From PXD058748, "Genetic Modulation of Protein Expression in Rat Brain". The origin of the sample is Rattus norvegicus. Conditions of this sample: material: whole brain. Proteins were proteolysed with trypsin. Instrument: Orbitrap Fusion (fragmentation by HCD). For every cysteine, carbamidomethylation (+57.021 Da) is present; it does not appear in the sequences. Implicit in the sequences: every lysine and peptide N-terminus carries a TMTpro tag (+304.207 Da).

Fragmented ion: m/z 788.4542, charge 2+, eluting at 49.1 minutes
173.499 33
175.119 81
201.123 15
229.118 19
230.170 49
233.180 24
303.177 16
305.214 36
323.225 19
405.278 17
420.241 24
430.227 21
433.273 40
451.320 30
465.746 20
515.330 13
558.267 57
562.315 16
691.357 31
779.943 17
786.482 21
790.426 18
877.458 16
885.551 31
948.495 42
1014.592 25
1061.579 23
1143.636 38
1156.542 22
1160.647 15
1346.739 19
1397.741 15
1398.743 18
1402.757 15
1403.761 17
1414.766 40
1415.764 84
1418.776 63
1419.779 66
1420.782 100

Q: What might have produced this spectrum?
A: {"QEEVSAIVIQR": "99%"}

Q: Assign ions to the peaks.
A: y1 at 175.119; y2 at 303.177; y4 at 515.330; y7 at 786.482; y8 at 885.551; y9 at 1014.592; y10 at 1143.636; b1 at 433.273; b2 at 562.315; b3 at 691.357; b4 at 790.426; b5 at 877.458; b6 at 948.495; b7 at 1061.579; b8 at 1160.647; a1 at 405.278; precursor-NH3^2+ at 779.943; whole tag at 305.214